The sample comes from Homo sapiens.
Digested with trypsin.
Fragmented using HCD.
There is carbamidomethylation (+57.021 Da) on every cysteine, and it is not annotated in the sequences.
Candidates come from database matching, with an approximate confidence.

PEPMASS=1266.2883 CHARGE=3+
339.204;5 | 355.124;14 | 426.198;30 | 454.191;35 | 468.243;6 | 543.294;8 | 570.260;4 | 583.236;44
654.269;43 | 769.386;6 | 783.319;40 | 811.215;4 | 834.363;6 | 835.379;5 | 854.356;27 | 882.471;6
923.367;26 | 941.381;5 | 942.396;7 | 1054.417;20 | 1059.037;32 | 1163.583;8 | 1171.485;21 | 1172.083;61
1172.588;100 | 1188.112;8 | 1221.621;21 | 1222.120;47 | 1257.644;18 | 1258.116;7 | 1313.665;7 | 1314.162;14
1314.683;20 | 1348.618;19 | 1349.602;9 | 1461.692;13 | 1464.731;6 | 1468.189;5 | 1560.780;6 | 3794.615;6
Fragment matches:
y5+: 570.260
y7+ +TY: 834.363
y12+: 1348.618
y13+ +I: 1461.692
y20++: 1059.037
y22++ +PE: 1172.083
y23++ +V: 1221.621
y25++ +IA: 1313.665
b3+ +(-17.03)-QEN: 355.124
b4+ +V: 454.191
b5+ +E: 583.236
b6+ +A: 654.269
b7+ +E: 783.319
b8+ +A: 854.356
b9+ +S: 941.381
b11+ +MV: 1171.485
y22-NH3++: 1163.583
b9-H2O+: 923.367
b10-H2O+: 1054.417
a4+: 426.198
int(PFGGAI): 543.294
y22++ isotope: 1172.588
y23++ isotope: 1222.120
y25++ isotope: 1314.162
Candidate: (-17.03)-QENVEAEASMVIAVPEPFGGAIIIGQESITYHNGDK - 90%
Modified residues: cyclisation to pyroglutamate on the N-terminus | Calculated monoisotopic mass: 3795.8302 Da | Precursor error: +3.4 ppm | Precursor neutral mass: 3795.843 Da